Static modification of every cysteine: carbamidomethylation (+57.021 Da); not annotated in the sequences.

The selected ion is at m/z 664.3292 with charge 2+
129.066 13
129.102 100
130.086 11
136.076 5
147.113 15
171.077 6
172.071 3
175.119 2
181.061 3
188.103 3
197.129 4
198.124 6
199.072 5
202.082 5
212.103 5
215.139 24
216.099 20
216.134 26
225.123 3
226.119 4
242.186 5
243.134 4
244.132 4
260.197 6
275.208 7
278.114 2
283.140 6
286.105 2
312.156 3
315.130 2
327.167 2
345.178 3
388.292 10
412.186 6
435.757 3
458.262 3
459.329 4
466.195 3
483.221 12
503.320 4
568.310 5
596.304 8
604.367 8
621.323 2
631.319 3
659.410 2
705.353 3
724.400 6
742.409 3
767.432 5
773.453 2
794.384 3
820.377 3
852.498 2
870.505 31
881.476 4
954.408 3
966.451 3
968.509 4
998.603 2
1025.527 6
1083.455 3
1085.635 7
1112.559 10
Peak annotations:
- y1, 147.113
- y2, 260.197
- y3, 388.292
- y4, 503.320
- y5, 604.367
- y6, 767.432
- y7, 881.476
- y8, 968.509
- y9, 1025.527
- y10, 1112.559
- b2, 216.099
- y1-18, 129.102
- y1-17, 130.086
- y2-18, 242.186
- b2-17, 199.072
- b3-17, 286.105
- a2, 188.103
- int. TDK-18, 327.167
- int. TDK, 345.178
- int. SNYT, 466.195
- imm(Y), 136.076
Assignment: TNSGSNYTDKLK - very high, 99%
Modifications: none
Elemental formula: C55H90N16O22
Calculated mass: 1326.6416 Da
Explained intensity: 48%
Backbone bonds with an ion: 10 of 11
Source protein: Galactose/glucose-binding lipoprotein (mglB, Q73KK1)
Probable co-eluting peptide: EISKPNAEALKK, 2+, precursor 664.38. Ions: b2 243.134, y2 275.208, b4 458.262, y4 459.329, y6 659.410, y7 773.453, y8 870.505, y9 998.603, y10 1085.635

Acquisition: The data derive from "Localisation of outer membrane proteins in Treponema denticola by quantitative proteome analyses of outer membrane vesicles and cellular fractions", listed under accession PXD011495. The origin of the sample is Treponema denticola ATCC 35405. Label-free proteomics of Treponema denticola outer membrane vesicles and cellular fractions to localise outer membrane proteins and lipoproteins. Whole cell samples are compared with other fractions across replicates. Experimental condition: strain: ATCC 35405. The peptides result from digestion with trypsin. Acquired on Q Exactive with HCD.